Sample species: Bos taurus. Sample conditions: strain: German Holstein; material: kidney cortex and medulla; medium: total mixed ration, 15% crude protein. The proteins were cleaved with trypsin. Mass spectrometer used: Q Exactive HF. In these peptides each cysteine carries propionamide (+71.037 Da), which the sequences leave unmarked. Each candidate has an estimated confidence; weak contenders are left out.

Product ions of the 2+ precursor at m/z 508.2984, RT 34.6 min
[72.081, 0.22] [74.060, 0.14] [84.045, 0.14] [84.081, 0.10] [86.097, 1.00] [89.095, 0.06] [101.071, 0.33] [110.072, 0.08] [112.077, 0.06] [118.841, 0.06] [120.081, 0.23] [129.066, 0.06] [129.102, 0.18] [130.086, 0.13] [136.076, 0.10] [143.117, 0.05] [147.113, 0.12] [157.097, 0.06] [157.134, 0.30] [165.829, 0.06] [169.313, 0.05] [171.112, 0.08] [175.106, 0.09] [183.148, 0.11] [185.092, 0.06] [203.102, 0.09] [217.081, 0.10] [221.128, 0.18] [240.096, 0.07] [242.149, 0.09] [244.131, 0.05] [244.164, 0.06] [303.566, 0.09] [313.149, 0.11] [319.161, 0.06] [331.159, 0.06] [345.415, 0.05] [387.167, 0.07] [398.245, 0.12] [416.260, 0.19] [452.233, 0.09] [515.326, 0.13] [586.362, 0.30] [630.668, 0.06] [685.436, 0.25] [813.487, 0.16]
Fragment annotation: 72.081 = Imm-V, 74.060 = a1, 84.045 = Imm-Q-NH3, 86.097 = Imm-L/I, 101.071 = Imm-Q, 129.102 = int. VG-CO, 143.117 = int. VA-CO, 157.097 = int. VG, 171.112 = int. VA, 175.106 = a2, 185.092 = b2-H2O, 203.102 = b2, 242.149 = int. GLA, 313.149 = b3-H2O, 331.159 = b3, 416.260 = y4, 515.326 = y5, 586.362 = y6, 685.436 = y7, 813.487 = y8
Likeliest peptide: TTQVAVGLAR (prob. 99%)
Mass error: +0.1 ppm; Intensity explained: 60%; Precursor neutral mass: 1014.582 Da